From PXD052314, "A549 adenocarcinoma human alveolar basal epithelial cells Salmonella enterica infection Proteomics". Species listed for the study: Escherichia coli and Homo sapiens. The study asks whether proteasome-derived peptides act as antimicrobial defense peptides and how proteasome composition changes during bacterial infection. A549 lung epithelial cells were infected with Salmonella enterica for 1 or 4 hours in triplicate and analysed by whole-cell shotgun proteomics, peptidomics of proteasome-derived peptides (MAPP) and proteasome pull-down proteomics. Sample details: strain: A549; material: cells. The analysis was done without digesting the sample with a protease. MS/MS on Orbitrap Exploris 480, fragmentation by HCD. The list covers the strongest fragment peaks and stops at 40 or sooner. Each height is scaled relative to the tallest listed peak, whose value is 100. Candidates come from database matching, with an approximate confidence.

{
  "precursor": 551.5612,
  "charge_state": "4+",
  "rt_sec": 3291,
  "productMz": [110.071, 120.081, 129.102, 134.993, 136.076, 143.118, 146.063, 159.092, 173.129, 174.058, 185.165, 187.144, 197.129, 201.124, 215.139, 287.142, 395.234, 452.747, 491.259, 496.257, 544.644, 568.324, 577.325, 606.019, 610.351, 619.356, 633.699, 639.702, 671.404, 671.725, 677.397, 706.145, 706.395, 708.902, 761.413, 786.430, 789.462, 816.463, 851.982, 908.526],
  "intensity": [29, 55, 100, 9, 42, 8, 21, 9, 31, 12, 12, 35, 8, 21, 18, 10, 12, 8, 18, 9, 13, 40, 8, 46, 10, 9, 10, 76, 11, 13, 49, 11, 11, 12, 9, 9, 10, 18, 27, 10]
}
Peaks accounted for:
| m/z | ion |
|---|---|
| 639.702 | y18+++ |
| 677.397 | y19+++ |
| 606.019 | y17+++ |
| 568.324 | y16+++ |
| 187.144 | int LT-CO |
| 851.982 | y16++ |
| 146.063 | a1+ |
| 215.139 | int LT |
| 816.463 | y15++ |
| 491.259 | y5+ |
| 544.644 | y15+++ |
| 395.234 | y8++ |
| 708.902 | y13++ |
| 174.058 | b1+ |
| 789.462 | y8+ |
| 287.142 | b2+ |
| 908.526 | y17++ |
| 619.356 | y6+ |
| 197.129 | int LT-H2O |
| 452.747 | y9++ |
Top candidate: (+42.01)-MLTLASKLKRDDGLKGSRTA [firm]
Elemental formula: C93H167N29O30S | Theoretical neutral mass: 2202.2154 Da | Backbone bonds with an ion: 10 of 19 | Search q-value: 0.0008 | Organism: Homo sapiens | Precursor neutral mass: 2202.216 Da